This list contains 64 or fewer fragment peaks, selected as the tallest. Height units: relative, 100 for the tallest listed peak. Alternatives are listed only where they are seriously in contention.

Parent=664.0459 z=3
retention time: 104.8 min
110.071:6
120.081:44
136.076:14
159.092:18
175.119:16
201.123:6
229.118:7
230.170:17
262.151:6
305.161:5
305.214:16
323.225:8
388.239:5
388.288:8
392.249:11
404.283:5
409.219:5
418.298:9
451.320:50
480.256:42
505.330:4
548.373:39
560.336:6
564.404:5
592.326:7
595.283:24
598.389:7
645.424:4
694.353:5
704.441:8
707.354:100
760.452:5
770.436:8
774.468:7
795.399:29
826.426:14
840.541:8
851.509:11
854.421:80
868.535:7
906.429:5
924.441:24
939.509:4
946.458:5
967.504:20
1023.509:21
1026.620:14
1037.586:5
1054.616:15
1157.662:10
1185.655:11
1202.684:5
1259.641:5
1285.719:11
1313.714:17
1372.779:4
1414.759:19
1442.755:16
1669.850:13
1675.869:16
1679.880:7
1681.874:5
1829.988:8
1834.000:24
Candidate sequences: {"[+304.2071]-RLFFWMQEPK[+304.2071]": 0.99}
PTMs: a TMTpro tag on the N-terminus and a TMTpro tag on K10 | Calculated mass: 1989.1156 Da | Mass error: +0.2 ppm | Bonds covered: 6 of 9 | Measured neutral mass: 1989.116 Da | Order taken from the database: R1-F4
Peak labels: {"451.320": "y1", "120.081": "Imm-F", "548.373": "y2", "1414.759": "a8", "159.092": "Imm-W", "1313.714": "b7", "305.214": "cleaved tag", "1442.755": "b8", "1054.616": "b5", "1026.620": "a5", "1185.655": "b6", "1285.719": "a7", "851.509": "b4-NH3", "1157.662": "a6", "704.441": "b3-NH3", "840.541": "a4", "868.535": "b4", "1037.586": "b5-NH3"}

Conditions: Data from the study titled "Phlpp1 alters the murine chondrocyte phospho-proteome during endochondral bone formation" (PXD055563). The sample derives from Mus musculus. Experimental condition: material: chondrocytes; extract: total protein (unenriched); fraction: 06. The protein sample was treated with trypsin for digestion. Acquisition instrument: Orbitrap Fusion Lumos.